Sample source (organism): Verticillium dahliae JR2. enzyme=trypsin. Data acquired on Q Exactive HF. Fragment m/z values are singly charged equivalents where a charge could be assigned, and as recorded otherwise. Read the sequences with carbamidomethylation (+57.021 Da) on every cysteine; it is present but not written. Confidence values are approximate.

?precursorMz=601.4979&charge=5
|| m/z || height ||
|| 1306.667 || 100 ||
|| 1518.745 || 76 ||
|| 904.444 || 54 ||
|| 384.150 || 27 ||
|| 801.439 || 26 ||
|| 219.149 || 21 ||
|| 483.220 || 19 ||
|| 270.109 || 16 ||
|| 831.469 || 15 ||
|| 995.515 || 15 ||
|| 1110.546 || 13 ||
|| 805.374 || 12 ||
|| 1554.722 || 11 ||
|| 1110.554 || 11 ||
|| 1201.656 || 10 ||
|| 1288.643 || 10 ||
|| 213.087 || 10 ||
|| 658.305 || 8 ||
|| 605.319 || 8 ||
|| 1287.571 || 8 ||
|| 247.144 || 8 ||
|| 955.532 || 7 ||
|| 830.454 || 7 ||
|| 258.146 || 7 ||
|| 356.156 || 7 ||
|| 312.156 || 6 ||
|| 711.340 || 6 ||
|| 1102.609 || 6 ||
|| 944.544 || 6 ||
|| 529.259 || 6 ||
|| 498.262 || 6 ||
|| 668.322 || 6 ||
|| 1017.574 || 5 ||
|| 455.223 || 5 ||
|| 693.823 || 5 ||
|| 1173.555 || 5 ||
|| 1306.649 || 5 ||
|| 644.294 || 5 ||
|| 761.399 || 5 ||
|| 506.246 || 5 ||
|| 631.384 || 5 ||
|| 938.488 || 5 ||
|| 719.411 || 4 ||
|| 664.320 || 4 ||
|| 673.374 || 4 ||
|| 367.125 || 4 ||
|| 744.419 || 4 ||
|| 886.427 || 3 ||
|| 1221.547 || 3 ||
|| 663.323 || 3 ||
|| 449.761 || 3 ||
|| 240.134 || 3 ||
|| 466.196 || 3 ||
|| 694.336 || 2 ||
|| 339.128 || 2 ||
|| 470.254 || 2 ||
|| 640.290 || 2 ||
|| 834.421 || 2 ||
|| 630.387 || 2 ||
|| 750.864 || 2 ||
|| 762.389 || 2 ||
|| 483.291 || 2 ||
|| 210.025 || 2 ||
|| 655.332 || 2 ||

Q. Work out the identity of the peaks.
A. 673.374 -> y5, 744.419 -> y6, 801.439 -> y7, 938.488 -> y8, 995.515 -> y9, 498.262 -> y9(2+), 1110.546 -> y10, 605.319 -> y11(2+), 1306.667 -> y12, 711.340 -> y13(2+), 1518.745 -> y14, 668.322 -> y19(3+), 247.144 -> b2, 805.374 -> b7, 904.444 -> b8, 1173.555 -> b11, 1287.571 -> b12, 644.294 -> b12(2+), 693.823 -> b13(2+), 1288.643 -> y12-18, 750.864 -> y14-18(2+), 886.427 -> b8-18, 219.149 -> a2, 213.087 -> int. PD, 240.134 -> int. EK-18, 258.146 -> int. EK, 270.109 -> int. PGD, 312.156 -> int. DVP, 384.150 -> int. PGDN, 483.220 -> int. PGDNV

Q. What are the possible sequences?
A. FVEKGEDVPGDNVVPDPVDGHGAFTHLR
Estimated probability: 0.99

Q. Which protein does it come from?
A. GST C-terminal domain-containing protein (BJF96_g2439, A0A2J8DIH4), residues 95 to 122.

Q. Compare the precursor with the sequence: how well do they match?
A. Calculated m/z: 601.4977; error: +0.3 ppm.

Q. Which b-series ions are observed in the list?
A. b2, b7, b8, b11, b12 and b13.

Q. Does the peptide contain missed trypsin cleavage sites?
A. Number missed: 1, directly after K4.